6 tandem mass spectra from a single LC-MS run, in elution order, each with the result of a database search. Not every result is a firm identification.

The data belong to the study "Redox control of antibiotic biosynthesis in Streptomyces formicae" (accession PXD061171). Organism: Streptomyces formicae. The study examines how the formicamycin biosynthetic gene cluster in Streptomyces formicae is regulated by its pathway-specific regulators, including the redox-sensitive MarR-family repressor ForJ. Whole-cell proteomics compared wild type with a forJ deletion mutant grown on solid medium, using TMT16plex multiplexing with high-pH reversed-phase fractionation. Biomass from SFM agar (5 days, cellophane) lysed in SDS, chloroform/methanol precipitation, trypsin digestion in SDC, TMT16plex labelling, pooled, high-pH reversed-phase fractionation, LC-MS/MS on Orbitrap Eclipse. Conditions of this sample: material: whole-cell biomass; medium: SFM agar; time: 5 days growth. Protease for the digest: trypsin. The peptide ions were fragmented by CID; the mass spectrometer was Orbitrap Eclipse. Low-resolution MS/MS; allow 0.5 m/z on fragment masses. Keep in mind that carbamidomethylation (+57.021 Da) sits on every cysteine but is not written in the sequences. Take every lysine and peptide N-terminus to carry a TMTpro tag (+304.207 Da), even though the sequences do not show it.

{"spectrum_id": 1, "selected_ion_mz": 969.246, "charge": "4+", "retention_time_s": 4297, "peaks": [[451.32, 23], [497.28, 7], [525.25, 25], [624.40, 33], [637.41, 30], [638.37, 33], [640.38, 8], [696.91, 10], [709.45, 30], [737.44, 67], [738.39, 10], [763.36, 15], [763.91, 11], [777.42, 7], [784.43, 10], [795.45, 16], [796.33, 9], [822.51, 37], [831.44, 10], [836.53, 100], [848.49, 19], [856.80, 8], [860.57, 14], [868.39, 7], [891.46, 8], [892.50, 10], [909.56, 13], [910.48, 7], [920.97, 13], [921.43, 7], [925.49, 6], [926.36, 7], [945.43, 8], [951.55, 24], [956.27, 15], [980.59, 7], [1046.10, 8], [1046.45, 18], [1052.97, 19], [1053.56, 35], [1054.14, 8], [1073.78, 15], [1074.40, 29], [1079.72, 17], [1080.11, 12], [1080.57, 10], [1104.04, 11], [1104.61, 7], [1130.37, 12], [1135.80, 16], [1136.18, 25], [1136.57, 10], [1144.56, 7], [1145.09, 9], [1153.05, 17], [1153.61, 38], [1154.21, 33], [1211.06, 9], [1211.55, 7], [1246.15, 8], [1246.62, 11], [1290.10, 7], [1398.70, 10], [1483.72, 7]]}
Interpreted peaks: y2 637.41; b8 951.55; y1 451.32; b15++ 1052.97; b17++ 1153.05; y7 1079.72; y4 795.45; y5 909.56; b13++ 920.97; b19++ 1246.62; b16++ 1104.04; y5-NH3 892.50; b18++ 1211.06; y4 iso1 796.33; y5-H2O 891.46; y5 iso1 910.48; y4-H2O 777.42; y6 980.59
Ranking:
#1 AASGSDSADNVKETYTVDASSEVANGTWK selected as M+1, 75%
#2 AASGSDSADN[+0.9840]VKETYTVDASSEVANGTWK, 25%
Organism: Streptomyces formicae
Precursor neutral mass: 3872.955 Da (M+1 peak)

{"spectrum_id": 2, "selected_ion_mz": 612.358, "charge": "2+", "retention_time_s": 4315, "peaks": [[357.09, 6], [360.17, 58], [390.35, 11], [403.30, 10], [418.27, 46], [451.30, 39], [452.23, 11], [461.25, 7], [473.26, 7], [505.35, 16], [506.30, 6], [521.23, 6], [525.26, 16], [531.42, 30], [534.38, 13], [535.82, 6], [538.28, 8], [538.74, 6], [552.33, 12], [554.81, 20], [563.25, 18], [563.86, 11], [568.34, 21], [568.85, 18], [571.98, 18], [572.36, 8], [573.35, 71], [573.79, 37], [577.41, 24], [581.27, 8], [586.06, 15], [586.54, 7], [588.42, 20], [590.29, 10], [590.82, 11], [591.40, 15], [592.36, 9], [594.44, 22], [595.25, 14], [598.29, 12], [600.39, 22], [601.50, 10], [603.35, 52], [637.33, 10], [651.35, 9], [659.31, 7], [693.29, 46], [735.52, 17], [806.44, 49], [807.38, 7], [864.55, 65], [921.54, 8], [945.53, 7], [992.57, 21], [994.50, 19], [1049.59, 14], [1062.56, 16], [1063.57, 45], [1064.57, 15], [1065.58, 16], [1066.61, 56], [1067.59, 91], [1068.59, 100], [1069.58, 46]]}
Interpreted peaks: b5 864.55; y4 360.17; prec-H2O++ 603.35; y8 806.44; y7 693.29; b1 418.27; b2 531.42; b7 992.57; b3 588.42; b4 735.52; b8 1049.59; a1 390.35; b6 921.54; y8 iso1 807.38
Ranking:
#1 LIGFEGAGR, 99%
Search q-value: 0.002
Precursor neutral mass: 1222.701 Da
Peptide ends: one end was not made by the enzyme

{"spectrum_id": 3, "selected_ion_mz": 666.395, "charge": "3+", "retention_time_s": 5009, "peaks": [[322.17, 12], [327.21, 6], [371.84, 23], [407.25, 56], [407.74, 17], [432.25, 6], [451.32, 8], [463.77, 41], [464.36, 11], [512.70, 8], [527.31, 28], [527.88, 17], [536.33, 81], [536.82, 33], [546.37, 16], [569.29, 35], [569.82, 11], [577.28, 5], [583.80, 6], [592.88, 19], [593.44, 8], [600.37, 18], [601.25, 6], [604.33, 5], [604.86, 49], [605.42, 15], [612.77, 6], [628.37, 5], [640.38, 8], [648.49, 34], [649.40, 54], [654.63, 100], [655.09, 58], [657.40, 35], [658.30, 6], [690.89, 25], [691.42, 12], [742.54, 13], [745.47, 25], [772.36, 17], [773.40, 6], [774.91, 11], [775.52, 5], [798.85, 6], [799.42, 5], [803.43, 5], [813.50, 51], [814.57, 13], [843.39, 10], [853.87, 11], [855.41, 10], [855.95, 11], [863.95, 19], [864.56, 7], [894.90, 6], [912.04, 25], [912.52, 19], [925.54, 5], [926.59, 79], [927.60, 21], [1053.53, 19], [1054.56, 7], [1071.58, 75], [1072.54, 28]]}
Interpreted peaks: y10++ 536.33; b7 926.59; y10 1071.58; b6 813.50; y10 iso1 1072.54; b16++ 912.04; y7 745.47; b7 iso1 927.60; y11++ 592.88; b3 546.37; b6 iso1 814.57; b5 742.54; b15++ 855.95; b8++ 512.70; b14++ 798.85; y11-H2O++ 583.80; y12++ 628.37
Ranking:
#1 GIAPVALPTQGTDALIR, 90%
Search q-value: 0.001
Organism: Streptomyces formicae
Precursor neutral mass: 1996.163 Da

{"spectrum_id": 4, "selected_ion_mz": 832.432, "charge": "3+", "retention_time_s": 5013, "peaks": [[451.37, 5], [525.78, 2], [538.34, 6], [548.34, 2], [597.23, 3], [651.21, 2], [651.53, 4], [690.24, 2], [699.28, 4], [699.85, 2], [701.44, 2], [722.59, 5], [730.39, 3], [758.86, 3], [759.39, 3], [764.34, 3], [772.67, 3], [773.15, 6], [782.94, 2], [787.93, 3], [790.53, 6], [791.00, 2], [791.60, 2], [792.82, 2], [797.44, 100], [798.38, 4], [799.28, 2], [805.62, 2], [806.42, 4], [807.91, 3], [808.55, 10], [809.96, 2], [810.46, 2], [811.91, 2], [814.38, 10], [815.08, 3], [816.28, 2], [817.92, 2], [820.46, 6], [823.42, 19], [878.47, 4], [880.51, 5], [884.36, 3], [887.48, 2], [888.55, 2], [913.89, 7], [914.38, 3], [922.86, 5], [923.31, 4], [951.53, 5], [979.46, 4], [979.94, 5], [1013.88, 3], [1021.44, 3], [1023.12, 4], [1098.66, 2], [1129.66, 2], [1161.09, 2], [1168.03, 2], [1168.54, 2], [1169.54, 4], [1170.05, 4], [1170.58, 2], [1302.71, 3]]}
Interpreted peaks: y13-H2O++ 797.44; y5 823.42; b11++ 808.55; y2 538.34; y1 451.37; y4 722.59; y6 880.51; y7 951.53; b15++ 979.46; b16++ 1023.12; y3 651.53; b9++ 699.28; y10 1302.71; b4 884.36; b5 1021.44; b13++ 887.48; y8 1098.66
Ranking:
#1 TYWEHGN[+0.9840]GFFAGTALSK, 95%
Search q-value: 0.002
Organism: Streptomyces formicae
Precursor neutral mass: 2494.274 Da

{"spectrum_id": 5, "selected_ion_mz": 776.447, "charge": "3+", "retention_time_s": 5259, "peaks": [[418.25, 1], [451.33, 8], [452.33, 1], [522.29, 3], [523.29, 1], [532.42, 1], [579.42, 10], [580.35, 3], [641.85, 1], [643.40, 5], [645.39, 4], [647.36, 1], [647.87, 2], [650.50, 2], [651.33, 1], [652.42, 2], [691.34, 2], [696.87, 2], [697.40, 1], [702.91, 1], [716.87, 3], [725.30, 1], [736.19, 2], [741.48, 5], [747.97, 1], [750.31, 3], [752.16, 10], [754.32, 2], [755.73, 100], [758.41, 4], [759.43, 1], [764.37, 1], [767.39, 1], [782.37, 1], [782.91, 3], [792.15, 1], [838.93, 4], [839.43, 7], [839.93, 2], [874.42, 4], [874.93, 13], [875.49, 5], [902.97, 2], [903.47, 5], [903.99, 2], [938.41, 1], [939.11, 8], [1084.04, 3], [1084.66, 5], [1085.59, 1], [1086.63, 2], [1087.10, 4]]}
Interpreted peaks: b15++ 874.93; y3 579.42; y1 451.33; b14++ 838.93; y3 iso1 580.35; y2 522.29; b16++ 902.97; y4 650.50; y1 iso1 452.33; y4 iso1 651.33; y2 iso1 523.29
Ranking:
#1 VDADQTFVIVGGGLAGAK selected as M+1, 90%
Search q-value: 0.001
Organism: Streptomyces formicae
Precursor neutral mass: 2326.319 Da (M+1 peak)

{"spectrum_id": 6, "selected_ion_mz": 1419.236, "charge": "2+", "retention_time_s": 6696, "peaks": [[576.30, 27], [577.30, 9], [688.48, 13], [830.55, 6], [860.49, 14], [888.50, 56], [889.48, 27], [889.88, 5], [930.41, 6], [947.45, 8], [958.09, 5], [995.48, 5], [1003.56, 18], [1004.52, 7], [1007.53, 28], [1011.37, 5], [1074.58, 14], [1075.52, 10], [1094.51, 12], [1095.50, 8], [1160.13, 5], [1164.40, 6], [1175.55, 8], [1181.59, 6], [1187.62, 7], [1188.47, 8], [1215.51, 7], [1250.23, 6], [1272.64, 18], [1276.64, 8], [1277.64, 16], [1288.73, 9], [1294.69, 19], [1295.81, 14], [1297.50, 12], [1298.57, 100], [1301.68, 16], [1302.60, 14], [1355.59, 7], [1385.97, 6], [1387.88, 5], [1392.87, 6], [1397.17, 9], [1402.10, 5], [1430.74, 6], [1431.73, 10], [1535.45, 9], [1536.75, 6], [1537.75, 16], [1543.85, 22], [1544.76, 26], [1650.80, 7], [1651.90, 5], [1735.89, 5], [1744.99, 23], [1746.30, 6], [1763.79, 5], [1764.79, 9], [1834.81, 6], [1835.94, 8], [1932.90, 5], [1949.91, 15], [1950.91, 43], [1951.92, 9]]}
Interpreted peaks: y10 888.50; b3 576.30; y10 iso1 889.48; y16 iso1 1544.76; y16 1543.85; b10 1294.69; y11 1003.56; b10-NH3 1277.64; y14 1301.68; b16 1949.91; y14 iso1 1302.60; b10 iso1 1295.81; y12 1074.58; y8 688.48; b8 1094.51; y12 iso1 1075.52; b3 iso1 577.30; b8 iso1 1095.50; b7 947.45; b10-H2O 1276.64; y11 iso1 1004.52; y13 1187.62; b13 1650.80; b7-NH3 930.41; y15 1430.74; b12 1536.75; b9 1181.59; b16-NH3 1932.90; b14 1763.79; b13 iso1 1651.90; a14 1735.89
Ranking:
#1 GVN[+0.9840]GAENFSIIENLADSLGAAVGASR, 85%
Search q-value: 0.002
Organism: Streptomyces formicae
Precursor neutral mass: 2836.457 Da